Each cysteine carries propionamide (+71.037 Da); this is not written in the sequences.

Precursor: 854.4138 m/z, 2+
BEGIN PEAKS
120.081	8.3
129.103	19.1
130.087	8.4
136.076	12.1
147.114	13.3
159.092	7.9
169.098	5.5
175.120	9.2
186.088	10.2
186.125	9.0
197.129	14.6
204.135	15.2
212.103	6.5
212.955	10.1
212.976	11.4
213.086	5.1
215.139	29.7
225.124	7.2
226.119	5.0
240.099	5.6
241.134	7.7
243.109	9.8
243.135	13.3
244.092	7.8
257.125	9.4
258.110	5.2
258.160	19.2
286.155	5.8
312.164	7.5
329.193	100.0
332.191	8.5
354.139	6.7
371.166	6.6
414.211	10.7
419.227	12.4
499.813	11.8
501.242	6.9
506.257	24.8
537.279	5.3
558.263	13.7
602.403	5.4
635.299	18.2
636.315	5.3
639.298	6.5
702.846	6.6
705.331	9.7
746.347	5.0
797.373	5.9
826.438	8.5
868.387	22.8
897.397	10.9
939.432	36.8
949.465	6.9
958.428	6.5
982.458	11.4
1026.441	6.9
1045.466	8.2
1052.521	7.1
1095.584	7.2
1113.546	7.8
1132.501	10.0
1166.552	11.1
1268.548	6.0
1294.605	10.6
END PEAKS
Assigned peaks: 175.120 = y1 +R, 329.193 = y3 +PG, 501.242 = y5 +GD, 558.263 = y6 +G, 705.331 = y7 +F, 868.387 = y8 +Y, 939.432 = y9 +A, 1052.521 = y10 +I, 1166.552 = y11 +N, 1294.605 = y12 +Q, 286.155 = b2 +WV, 414.211 = b3 +Q, 312.164 = y3-NH3, 702.846 = y13-H2O(2+), 639.298 = b5-NH3, 258.160 = a2, 213.086 = internal DP, 243.109 = internal QN, 257.125 = internal QQ, 371.166 = internal QQN, 120.081 = immonium F, 136.076 = immonium Y, 159.092 = immonium W
Candidate peptides:
#1 WVQQNIAYFGGDPGR | 0.99
Modifications: none; Formula: C78H110N22O22; Error: -2.0 ppm; Explained intensity: 46%; Backbone bonds with an ion: 11 of 14; Protein: Carboxylic ester hydrolase (CES2, A0AAA9SR03); Protein positions: 205-219; Organism: Bos taurus; Neutral mass: 1706.813 Da; Order not fixed by the main ion series: W1-V2, G11-D12, P13-G14

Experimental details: Species of origin: Bos taurus. Sample details: strain: German Holstein; material: kidney cortex and medulla; medium: total mixed ration, 15% crude protein. The peptides come from proteins digested with trypsin. MS/MS acquired on Q Exactive HF.